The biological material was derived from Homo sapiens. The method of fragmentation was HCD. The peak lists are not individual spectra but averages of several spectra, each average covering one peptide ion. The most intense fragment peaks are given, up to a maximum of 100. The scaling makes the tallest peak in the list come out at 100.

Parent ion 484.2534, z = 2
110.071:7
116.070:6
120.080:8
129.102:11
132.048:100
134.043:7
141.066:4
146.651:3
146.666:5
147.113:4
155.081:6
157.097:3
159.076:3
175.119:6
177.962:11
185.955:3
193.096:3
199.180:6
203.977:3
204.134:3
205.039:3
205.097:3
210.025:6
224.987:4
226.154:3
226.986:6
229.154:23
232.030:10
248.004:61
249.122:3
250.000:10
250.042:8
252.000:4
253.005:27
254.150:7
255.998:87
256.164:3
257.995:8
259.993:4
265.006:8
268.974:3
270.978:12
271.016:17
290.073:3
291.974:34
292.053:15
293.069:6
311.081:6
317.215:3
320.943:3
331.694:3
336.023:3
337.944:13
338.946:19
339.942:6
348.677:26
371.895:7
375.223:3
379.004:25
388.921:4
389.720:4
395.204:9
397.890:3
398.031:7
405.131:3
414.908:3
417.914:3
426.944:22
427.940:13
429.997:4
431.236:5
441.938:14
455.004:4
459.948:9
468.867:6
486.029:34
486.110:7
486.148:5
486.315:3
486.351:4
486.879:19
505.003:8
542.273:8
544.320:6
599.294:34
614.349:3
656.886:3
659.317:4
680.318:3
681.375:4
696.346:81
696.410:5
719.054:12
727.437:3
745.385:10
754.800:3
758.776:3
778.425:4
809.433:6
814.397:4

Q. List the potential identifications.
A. GTLPGFGYR - 99%

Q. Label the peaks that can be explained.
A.
imm(F): 120.080
b2-H2O: 141.066
b2: 159.076
y1: 175.119
b3-H2O: 254.150
y6^2: 348.677
y3: 395.204
y4: 542.273
y5: 599.294
y6: 696.346
y7: 809.433

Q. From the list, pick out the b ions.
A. b2.

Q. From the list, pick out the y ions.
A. y1, y3, y4, y5, y6 and y7.